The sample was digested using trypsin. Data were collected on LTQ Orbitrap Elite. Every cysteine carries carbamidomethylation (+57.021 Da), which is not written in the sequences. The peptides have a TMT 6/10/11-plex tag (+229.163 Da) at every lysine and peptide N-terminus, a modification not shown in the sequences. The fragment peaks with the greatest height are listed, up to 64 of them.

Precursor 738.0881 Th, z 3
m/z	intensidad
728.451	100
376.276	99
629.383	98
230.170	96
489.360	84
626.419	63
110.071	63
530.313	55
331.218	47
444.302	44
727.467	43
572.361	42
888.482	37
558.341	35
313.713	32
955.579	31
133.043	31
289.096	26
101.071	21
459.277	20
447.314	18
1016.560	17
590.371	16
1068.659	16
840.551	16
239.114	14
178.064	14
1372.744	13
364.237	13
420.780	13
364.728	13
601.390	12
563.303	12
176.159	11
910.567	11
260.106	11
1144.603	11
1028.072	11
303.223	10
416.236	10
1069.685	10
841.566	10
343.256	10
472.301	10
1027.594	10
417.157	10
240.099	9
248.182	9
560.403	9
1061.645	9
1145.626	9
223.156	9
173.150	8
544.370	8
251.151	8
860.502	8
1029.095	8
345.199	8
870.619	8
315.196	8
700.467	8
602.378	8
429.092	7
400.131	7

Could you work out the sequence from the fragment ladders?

Neutral precursor mass: 2211.242 Da, from m/z 738.0881 at charge 3+.

The y ions, taken from the C-terminus, build up from water plus a proton (19.018):
y1 376.276: +357.258 = K(+229.16)
y2 489.360: +113.084 = L/I
y3 626.419: +137.059 = H
y4 727.467: +101.048 = T
y5 840.551: +113.084 = L/I
y6 955.579: +115.028 = D
y7 1068.659: +113.080 = L/I
The last y ion falls 1143.59 short of MH+, which corresponds to unidentified residues

The b ladder begins at 1.007 (a proton) and is read from the N-terminus:
b1 331.218: +330.211 = T with the terminal +229.16
b2 459.277: +128.059 = Q
b3 530.313: +71.036 = A
b4 629.383: +99.070 = V
b5 728.451: +99.068 = V
b6 888.482: +160.031 = C(+57.02)
b8 1144.603: +256.121 = a mass that would fit Q + Q

From these steps alone: TQAVVC<256.121>LDLTHLK. Read L as L or I.

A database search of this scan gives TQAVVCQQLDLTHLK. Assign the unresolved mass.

256.121 = QQ (calculated 256.117)
Whole peptide: calculated 2211.245 Da, measured 2211.242.

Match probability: 0.99
Explained peaks: b(5) 728.451, y(1) 376.276, b(4) 629.383, whole tag 230.170, y(2) 489.360, y(3) 626.419, imm. H 110.071, b(3) 530.313, b(1) 331.218, y(4) 727.467, b(6) 888.482, y(3)++ 313.713, y(6) 955.579, imm. C(cam) 133.043, internal CQ 289.096, imm. Q 101.071, b(2) 459.277, y(7) 1068.659, y(5) 840.551, internal TH 239.114, y(4)++ 364.237, y(5)++ 420.780, a(4) 601.390, internal VC 260.106, b(8) 1144.603, a(1) 303.223, internal CQQ 417.157, internal HL-CO 223.156, internal HL 251.151